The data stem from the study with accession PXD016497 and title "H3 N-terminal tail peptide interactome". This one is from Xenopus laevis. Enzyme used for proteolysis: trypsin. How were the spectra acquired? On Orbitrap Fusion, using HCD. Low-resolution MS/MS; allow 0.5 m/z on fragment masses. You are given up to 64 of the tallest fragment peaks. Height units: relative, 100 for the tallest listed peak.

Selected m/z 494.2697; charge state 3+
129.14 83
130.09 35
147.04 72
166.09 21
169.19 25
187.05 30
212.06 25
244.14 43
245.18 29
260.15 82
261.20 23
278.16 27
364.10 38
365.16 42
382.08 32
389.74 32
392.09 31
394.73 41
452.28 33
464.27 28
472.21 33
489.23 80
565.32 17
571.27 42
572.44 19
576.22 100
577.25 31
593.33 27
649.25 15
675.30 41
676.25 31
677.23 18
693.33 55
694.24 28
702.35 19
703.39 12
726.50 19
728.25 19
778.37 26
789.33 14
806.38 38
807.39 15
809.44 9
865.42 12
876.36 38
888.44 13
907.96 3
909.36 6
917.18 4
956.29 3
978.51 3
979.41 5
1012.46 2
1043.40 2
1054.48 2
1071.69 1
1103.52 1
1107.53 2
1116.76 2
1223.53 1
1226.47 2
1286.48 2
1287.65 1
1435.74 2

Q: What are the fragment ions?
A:
129.14 → y(1)-H2O
147.04 → y(1)
260.15 → y(2)-H2O
278.16 → y(2)
365.16 → b(3)
392.09 → y(3)
394.73 → y(7)++
464.27 → b(4)
472.21 → y(4)-NH3
489.23 → y(4)
565.32 → b(5)
576.22 → y(5)
577.25 → y(5) iso1
593.33 → b(12)-H2O++
675.30 → y(6)
693.33 → b(7)
694.24 → b(7) iso1
778.37 → a(8)
806.38 → b(8)
807.39 → b(8) iso1
888.44 → b(9)-NH3

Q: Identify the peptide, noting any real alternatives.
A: {"LNHVTAGLVSPNMK": "firm"}

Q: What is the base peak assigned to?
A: Ion: y(5). m/z: 576.22. Corresponds to the last 5 residues (SPNMK), charge 1+.

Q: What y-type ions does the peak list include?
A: y1, y2, y3, y4, y5, y6 and y7.

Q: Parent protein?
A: RRM domain-containing protein (XELAEV_18022953mg, A0A974HP86), residues 171 to 184; the same sequence is also encoded elsewhere (other genes: 1).